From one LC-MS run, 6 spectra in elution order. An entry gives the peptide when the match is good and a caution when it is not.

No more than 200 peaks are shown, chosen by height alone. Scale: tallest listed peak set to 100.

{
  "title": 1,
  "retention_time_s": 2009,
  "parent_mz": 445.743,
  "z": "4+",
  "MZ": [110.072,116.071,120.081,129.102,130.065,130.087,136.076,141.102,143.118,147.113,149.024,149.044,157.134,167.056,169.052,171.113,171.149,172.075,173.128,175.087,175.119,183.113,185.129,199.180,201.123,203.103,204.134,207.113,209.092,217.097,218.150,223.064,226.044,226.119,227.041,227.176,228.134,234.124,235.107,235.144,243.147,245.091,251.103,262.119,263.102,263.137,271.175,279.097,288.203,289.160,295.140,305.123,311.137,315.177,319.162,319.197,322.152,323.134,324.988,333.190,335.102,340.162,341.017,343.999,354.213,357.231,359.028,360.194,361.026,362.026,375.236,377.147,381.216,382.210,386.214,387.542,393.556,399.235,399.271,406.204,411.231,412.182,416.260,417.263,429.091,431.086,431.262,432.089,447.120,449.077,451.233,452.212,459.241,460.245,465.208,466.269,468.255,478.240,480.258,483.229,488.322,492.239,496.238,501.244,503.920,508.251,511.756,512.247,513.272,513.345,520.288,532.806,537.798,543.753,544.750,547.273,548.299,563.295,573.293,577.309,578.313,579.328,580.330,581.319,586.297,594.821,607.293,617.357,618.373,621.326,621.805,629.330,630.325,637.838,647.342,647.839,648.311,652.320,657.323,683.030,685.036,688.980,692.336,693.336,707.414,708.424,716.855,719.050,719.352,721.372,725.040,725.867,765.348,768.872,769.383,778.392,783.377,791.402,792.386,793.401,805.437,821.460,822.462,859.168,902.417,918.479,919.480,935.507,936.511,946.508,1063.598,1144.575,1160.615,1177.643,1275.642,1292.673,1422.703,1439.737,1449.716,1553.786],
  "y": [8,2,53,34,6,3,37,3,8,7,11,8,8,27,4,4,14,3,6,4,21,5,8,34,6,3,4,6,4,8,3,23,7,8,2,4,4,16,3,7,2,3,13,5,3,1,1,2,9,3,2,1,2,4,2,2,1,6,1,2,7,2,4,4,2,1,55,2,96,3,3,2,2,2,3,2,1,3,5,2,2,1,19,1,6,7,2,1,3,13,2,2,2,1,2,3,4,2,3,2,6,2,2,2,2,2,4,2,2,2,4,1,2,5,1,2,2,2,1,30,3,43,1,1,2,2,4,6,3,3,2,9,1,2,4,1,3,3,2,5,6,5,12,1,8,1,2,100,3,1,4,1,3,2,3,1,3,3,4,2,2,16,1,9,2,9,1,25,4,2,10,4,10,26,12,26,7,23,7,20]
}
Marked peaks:
- 175.119: y1+
- 288.203: y2+
- 416.260: y3+
- 579.328: y4+
- 707.414: y5+
- 354.213: y5++
- 821.460: y6+
- 411.231: y6++
- 935.507: y7+
- 468.255: y7++
- 1063.598: y8+
- 1177.643: y9+
- 1292.673: y10+
- 1439.737: y11+
- 1553.786: y12+
- 227.176: b2+
- 480.258: b8++
- 271.175: y2-NH3+
- 399.235: y3-NH3+
- 918.479: y7-NH3+
- 1160.615: y9-NH3+
- 1275.642: y10-NH3+
- 637.838: y10-H2O++
- 1422.703: y11-NH3+
- 768.872: y12-NH3++
- 586.297: b5-NH3+
- 199.180: a2+
- 377.147: int NFD
- 120.081: immonium F
- 136.076: immonium Y
- 417.263: y3+ 13C
- 580.330: y4+ 13C
- 822.462: y6+ 13C
- 919.480: y7-NH3+ 13C
- 936.511: y7+ 13C
ID: LINFDNKNNKYQLR [99%]
Modified residues: none
Elemental formula: C79H126N24O23
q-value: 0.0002
Stretches of unproven order: none

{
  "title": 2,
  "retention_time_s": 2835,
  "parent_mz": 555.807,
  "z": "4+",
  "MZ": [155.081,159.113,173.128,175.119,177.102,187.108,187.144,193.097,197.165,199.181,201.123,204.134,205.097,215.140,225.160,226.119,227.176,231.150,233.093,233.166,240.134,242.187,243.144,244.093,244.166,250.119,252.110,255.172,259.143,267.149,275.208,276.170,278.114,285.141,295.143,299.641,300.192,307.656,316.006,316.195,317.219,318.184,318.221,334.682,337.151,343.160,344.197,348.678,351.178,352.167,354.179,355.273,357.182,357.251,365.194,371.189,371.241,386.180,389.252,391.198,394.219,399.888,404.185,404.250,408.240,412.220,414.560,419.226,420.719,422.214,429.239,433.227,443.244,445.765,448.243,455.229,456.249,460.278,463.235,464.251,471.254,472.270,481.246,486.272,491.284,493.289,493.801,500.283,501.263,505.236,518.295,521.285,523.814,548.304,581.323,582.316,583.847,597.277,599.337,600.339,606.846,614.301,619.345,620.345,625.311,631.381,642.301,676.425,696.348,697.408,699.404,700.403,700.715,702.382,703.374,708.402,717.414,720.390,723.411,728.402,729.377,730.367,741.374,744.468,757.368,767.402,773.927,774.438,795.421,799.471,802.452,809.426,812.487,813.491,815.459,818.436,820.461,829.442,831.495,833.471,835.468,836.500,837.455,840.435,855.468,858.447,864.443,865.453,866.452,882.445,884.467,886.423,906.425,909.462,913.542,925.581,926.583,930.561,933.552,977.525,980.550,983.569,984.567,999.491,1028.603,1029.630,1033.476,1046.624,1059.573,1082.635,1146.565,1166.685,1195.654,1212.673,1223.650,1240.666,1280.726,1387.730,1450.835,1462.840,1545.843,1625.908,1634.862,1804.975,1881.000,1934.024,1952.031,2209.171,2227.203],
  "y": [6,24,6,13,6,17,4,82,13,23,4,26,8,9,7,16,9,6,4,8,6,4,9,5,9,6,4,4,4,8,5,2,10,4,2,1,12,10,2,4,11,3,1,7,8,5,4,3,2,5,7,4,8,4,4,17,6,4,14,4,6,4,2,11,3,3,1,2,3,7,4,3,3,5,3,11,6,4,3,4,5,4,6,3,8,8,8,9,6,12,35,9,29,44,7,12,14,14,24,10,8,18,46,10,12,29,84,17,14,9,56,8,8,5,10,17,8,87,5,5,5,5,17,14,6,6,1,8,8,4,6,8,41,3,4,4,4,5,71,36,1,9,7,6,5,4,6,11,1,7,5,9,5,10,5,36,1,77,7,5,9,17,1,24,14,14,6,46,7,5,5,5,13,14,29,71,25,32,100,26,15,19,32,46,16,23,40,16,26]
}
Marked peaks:
- 204.134: y2+
- 317.219: y3+
- 159.113: y3++
- 404.250: y4+
- 491.284: y5+
- 548.304: y6+
- 619.345: y7+
- 720.390: y8+
- 833.471: y9+
- 980.550: y10+
- 242.187: b2+
- 355.273: b3+
- 599.337: b5+
- 1240.666: b10+
- 1387.730: b11+
- 187.108: y2-NH3+
- 300.192: y3-NH3+
- 702.382: y8-H2O+
- 703.374: y8-NH3+
- 815.459: y9-H2O+
- 408.240: y9-H2O++
- 225.160: b2-NH3+
- 581.323: b5-H2O+
- 582.316: b5-NH3+
- 1223.650: b10-NH3+
- 1212.673: a10+
- 386.180: int FTH
- 318.221: y3+ 13C
- 600.339: b5+ 13C
- 620.345: y7+ 13C
ID: KIIEDQKFTHFLTAGSSIGK [99%]
Modified residues: none
Elemental formula: C101H162N26O30
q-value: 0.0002
Stretches of unproven order: K1-I2, E4-D5, Q6-H10, G19-K20

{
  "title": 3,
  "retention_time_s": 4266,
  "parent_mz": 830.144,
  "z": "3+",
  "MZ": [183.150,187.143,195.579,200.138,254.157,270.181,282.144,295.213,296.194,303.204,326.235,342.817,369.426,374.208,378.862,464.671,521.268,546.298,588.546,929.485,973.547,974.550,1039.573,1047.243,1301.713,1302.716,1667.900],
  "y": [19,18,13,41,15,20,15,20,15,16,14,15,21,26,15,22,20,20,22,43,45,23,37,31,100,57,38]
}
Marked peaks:
- 303.204: y3+
- 546.298: y5+
- 973.547: y9+
- 1301.713: y12+
- 200.138: b2+
- 295.213: b3-H2O+
- 296.194: b3-NH3+
- 374.208: int PLY
- 974.550: y9+ 13C
- 1302.716: y12+ 13C
ID: AKLVAAPLYFITVQALDKNEGVK [60%]

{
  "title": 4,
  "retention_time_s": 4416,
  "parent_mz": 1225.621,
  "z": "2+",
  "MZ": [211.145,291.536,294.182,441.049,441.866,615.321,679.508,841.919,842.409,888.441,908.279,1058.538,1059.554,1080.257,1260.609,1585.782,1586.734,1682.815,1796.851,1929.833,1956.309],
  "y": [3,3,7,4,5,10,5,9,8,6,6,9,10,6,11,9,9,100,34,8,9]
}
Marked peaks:
- 615.321: y6+
- 888.441: y8+
- 1058.538: y10+
- 1260.609: y12+
- 1585.782: y15+
- 1682.815: y16+
- 841.919: y16++
- 1796.851: y17+
- 211.145: int PL
ID: AASPLTLNPPIDSDGLSWPSQGAR [90%]
Modified residues: none
Elemental formula: C107H168N30O36
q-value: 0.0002
Stretches of unproven order: A1-L7, P10-D12, S13-D14, G15-L16, S17-W18, P19-R24

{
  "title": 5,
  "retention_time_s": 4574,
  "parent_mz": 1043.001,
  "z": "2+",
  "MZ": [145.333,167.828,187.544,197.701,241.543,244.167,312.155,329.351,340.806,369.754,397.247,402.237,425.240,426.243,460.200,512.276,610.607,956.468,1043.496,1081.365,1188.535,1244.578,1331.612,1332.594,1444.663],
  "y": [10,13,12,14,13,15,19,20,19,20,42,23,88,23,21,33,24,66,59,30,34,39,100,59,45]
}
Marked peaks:
- 244.167: y2+
- 402.237: y4+
- 956.468: y9+
- 1244.578: y12+
- 1331.612: y13+
- 312.155: b3+
- 425.240: b4+
- 512.276: b5+
- 397.247: a4+
- 426.243: b4+ 13C
ID: [Gln->pyro-Glu]-QSILSEISSNSPDNLDASPK [90%]
Modified residues: cyclisation to pyroglutamate on the N-terminus
Elemental formula: C87H141N23O36
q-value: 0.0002
Stretches of unproven order: Q1-I3, E6-I7, S9-S11, P12-D16, A17-S18, P19-K20

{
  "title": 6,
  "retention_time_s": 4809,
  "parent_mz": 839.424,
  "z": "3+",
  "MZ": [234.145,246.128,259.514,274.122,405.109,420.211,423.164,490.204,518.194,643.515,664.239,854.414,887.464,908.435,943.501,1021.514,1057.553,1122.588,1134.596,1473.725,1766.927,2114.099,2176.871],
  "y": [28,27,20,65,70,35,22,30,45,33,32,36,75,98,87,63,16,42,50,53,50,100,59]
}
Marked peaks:
- 234.145: y2+
- 420.211: y4+
- 908.435: y9+
- 1021.514: y10+
- 1134.596: y11+
- 1473.725: y14+
- 943.501: y18++
- 2114.099: y20+
- 1057.553: y20++
- 274.122: b2+
- 518.194: b4+
- 246.128: a2+
- 405.109: int C[Carbamidomethyl]ED
ID: IC[Carbamidomethyl]EDILSVLSDHLITSAQTGESK [90%]
Modified residues: carbamidomethylation on C2
Elemental formula: C106H178N28O40S
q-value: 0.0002
Stretches of unproven order: I1-C2, L6-L9, S10-H12, T15-T19, G20-E21, S22-K23

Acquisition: Origin (species): Candida albicans. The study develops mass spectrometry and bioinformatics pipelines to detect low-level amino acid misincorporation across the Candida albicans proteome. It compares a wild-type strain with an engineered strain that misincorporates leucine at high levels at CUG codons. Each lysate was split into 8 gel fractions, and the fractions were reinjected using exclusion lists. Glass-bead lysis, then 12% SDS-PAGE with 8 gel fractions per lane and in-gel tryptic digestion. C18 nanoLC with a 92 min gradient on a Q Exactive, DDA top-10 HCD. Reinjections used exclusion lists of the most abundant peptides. Sample details: strain: T0; genotype: wild type; material: cells; medium: YPD; time: exponential phase (OD 1.0-1.5). Peptides were produced with trypsin as the protease. Which instrument? Q Exactive.